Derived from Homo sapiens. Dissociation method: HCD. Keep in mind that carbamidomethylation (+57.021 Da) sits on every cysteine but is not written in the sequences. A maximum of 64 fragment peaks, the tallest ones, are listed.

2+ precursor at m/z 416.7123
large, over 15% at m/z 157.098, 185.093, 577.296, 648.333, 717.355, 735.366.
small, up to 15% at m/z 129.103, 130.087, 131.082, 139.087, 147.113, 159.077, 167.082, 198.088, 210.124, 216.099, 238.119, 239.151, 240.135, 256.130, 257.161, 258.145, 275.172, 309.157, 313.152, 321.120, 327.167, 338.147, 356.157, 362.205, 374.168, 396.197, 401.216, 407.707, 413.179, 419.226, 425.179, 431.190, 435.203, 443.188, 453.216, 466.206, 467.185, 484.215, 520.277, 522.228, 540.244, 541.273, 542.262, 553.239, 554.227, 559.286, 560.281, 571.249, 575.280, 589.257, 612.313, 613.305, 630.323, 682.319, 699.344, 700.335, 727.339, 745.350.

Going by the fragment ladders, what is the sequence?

Given a precursor m/z of 416.7123 and a charge of 2+, the neutral mass equals 831.410 Da.

y ladder as read from the C-terminus, with water plus a proton (19.018) as the base:
y1 147.113: +128.095 = K
y2 275.172: +128.059 = Q
y3 362.205: +87.033 = S
y4 419.226: +57.021 = G
y5 520.277: +101.051 = T
y6 577.296: +57.019 = G
y7 648.333: +71.037 = A
y8 735.366: +87.033 = S
What is left from the last y ion to MH+: 97.05 = P

The b series is read from the N-terminus and starts from a proton (1.007):
b2 185.093: +184.086 = possibly P + S (order not shown)
b3 256.130: +71.037 = A
b4 313.152: +57.022 = G

The match is PSAGTGSQK (calculated mass 831.409 Da).

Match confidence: 0.99
Peak identities: 147.113 (y1), 275.172 (y2), 362.205 (y3), 419.226 (y4), 520.277 (y5), 577.296 (y6), 648.333 (y7), 735.366 (y8), 185.093 (b2), 256.130 (b3), 313.152 (b4), 129.103 (y1-H2O), 130.087 (y1-NH3), 257.161 (y2-H2O), 258.145 (y2-NH3), 401.216 (y4-H2O), 559.286 (y6-H2O), 630.323 (y7-H2O), 717.355 (y8-H2O), 167.082 (b2-H2O), 238.119 (b3-H2O), 453.216 (b6-H2O), 540.244 (b7-H2O), 157.098 (a2), 407.707 (precursor-H2O²⁺), 131.082 (int SA-CO), 159.077 (int SA), 198.088 (int SQ-H2O), 216.099 (int SQ), 374.168 (int TGSQ)